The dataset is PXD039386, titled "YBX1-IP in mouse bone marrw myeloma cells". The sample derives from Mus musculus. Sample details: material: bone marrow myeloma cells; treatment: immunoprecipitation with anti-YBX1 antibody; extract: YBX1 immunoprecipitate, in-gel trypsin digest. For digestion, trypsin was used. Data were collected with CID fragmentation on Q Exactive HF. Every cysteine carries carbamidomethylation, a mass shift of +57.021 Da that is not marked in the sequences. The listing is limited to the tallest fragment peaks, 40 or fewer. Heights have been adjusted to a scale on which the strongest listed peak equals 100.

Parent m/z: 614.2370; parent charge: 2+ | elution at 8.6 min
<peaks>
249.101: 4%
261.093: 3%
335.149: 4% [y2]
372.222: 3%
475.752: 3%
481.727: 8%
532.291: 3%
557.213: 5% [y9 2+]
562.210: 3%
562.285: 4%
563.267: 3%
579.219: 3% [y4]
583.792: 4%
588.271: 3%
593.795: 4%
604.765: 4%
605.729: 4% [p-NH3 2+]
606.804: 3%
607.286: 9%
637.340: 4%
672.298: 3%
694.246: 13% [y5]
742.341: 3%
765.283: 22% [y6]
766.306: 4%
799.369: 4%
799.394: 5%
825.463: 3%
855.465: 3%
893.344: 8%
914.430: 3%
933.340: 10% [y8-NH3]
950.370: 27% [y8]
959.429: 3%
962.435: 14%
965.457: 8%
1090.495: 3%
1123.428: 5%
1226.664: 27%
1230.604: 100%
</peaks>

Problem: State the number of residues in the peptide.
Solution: Peptide length = 10 residues.

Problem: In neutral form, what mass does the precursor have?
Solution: Taking the proton mass 1.00728 off the m/z and then multiplying by 2 gives 1226.459 Da.

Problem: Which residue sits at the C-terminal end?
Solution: Arginine [R].

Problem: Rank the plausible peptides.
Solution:
* NYGQADEDCR [99%]

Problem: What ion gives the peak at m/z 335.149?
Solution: At m/z 335.149 the ion is y2, which denotes the last 2 residues (CR), charge 1+.

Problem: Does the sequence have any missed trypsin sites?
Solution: Zero missed sites.

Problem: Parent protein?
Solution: Probable helicase with zinc finger domain (Helz, Q6DFV5), residues 72 to 81.

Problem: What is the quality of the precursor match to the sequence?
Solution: The calculated value is m/z 614.2384, and the resulting error is -2.3 ppm.